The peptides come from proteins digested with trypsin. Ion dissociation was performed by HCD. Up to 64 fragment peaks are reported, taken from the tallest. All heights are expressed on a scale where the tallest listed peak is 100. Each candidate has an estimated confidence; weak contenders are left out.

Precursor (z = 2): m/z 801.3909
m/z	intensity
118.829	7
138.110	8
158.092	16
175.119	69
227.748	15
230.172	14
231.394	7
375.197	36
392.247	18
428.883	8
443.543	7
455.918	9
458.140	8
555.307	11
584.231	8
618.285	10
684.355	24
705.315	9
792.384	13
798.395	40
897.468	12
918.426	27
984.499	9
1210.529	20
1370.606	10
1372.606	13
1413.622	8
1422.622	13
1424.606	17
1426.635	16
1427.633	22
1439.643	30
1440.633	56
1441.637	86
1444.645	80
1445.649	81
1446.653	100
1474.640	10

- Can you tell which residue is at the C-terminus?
  Residue: arginine (R).

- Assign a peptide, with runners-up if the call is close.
  [+304.2071]-SYENVSNEAER (99%)

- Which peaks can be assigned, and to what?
  175.119 y1
798.395 b4
375.197 y3
918.426 y8
684.355 b3
1210.529 y10
392.247 b1
158.092 y1-NH3
792.384 prec-H2O^2+
897.468 b5
555.307 b2
618.285 y5
705.315 y6
984.499 b6

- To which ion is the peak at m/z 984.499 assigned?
  The annotation at m/z 984.499 is b6, which stands for the first 6 residues (SYENVS), charge 1+.

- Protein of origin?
  Golgin subfamily B member 1 (GOLGB1, Q14789), residues 1621 to 1631.

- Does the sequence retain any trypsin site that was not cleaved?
  No missed sites.

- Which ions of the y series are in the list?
  y1, y3, y5, y6, y8 and y10.